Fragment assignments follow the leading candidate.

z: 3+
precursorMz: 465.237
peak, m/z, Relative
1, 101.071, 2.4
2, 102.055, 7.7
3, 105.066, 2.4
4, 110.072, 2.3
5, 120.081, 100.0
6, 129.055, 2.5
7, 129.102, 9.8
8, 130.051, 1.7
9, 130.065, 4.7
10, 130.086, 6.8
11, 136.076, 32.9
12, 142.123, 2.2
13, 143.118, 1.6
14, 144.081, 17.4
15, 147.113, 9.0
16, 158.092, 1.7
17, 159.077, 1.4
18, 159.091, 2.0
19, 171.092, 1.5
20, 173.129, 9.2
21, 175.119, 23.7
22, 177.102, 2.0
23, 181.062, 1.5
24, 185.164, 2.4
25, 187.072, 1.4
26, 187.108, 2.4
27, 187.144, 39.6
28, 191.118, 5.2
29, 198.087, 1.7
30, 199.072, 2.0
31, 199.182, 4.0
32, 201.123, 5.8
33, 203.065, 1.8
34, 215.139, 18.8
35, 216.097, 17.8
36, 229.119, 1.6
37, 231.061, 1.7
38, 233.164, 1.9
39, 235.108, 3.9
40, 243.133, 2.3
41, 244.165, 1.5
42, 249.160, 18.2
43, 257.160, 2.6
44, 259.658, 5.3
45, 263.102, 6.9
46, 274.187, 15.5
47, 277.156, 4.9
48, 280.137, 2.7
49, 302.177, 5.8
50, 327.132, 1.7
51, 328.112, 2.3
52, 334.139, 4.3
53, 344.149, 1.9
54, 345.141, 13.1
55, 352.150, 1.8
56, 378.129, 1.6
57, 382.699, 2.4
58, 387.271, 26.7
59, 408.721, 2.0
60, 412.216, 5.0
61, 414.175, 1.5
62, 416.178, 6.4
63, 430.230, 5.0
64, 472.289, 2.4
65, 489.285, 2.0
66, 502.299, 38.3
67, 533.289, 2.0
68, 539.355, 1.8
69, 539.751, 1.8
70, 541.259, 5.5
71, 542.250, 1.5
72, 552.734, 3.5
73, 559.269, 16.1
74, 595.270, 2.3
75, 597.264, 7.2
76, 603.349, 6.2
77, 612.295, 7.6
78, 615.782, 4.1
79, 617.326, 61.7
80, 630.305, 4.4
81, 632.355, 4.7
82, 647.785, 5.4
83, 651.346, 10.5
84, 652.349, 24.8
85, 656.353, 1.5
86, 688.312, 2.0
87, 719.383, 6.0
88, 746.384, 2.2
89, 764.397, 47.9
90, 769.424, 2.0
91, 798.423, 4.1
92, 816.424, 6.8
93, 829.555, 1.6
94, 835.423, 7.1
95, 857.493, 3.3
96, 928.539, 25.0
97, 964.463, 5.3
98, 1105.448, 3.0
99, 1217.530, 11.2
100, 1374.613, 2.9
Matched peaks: 175.119 [y1 +R], 274.187 [y2 +V], 387.271 [y3 +L], 502.299 [y4 +D], 617.326 [y5 +D], 764.397 [y6 +F], 382.699 [y6 2+], 835.423 [y7 +A], 964.463 [y8 +E], 215.139 [b2 +TI], 302.177 [b3 +S], 430.230 [b4 +Q], 559.269 [b5 +E], 630.305 [b6 +A], 158.092 [y1-NH3], 257.160 [y2-NH3], 746.384 [y6-H2O], 412.216 [b4-H2O], 541.259 [b5-H2O], 542.250 [b5-NH3], 612.295 [b6-H2O], 187.144 [a2], 173.129 [internal IS-CO], 198.087 [internal SQ-H2O], 201.123 [internal IS], 203.065 [internal DD-CO], 216.097 [internal SQ], 229.119 [internal DL], 231.061 [internal DD], 235.108 [internal FD-CO], 263.102 [internal FD], 327.132 [internal SQE-H2O], 334.139 [internal AFD], 345.141 [internal SQE], 378.129 [internal FDD], 416.178 [internal SQEA], 101.071 [Imm-Q], 102.055 [Imm-E], 120.081 [Imm-F]
What it could be:
1. TISQEAFDDLVR: very high
PTMs: none
Matched intensity: 63%
Backbone bonds with an ion: 10 of 11
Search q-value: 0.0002
Stretches of unproven order: T1-I2

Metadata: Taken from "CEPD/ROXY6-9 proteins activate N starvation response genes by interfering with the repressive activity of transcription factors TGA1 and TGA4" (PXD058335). In terms of species, the sample is from Arabidopsis thaliana. Roots labeled with 150 µM biotin for 1 h; streptavidin bead enrichment of biotinylated proteins, SDS-PAGE in-gel trypsin digest, C18 StageTip cleanup; nanoLC-MS/MS on Q Exactive HF, DDA top10 HCD. Conditions of this sample: strain: Col-0; material: root; treatment: biotin 150 µM, 1 h; extract: streptavidin pull-down of biotinylated proteins. The digesting enzyme was trypsin. MS/MS acquired on Q Exactive HF. Where isotope peaks gave a fragment's charge, it was converted to its singly charged m/z.